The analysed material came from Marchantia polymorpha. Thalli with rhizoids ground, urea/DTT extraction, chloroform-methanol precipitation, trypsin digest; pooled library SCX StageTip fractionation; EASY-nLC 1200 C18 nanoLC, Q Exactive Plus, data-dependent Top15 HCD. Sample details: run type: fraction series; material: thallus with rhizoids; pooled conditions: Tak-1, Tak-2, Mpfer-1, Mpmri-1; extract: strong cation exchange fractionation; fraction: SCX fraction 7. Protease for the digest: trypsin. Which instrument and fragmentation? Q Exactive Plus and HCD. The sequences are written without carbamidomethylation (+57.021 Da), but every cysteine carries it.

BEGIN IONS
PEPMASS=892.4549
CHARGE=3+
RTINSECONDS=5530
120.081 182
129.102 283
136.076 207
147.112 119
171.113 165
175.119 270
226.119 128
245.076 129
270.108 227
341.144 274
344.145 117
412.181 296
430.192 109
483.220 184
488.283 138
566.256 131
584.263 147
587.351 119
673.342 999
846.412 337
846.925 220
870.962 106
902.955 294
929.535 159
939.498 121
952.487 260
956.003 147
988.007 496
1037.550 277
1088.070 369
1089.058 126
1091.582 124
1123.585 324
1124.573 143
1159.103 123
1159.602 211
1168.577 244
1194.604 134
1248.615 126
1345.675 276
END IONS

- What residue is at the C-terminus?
  The residue is arginine (R).

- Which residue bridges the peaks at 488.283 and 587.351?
  Difference 99.068, in line with valine (V) (residue mass 99.068).

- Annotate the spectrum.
  171.113: int(VA)
175.119: y1+
245.076: int(ED)
270.108: b3-H2O+
341.144: b4-H2O+
412.181: b5-H2O+
430.192: b5+
483.220: b6-H2O+
488.283: y4+
584.263: b7-H2O+
587.351: y5+
846.412: y15++
870.962: y16-CH4SO++
902.955: y16++
929.535: y8+
952.487: y17++
988.007: y18++
1037.550: y19++
1088.070: y20++
1091.582: y21-CH4SO++
1123.585: y21++
1159.103: y22++
1159.602: y22++ M+1
1194.604: y23++

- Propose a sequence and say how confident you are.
  EGTAAATVAVLSEDM[+15.9949]NAVDKVVELAR, 99%

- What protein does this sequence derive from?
  AB hydrolase-1 domain-containing protein (Mp_7g11220, A0AAF6BYC5), residues 108 to 133; it is shared, with other genes numbering 1.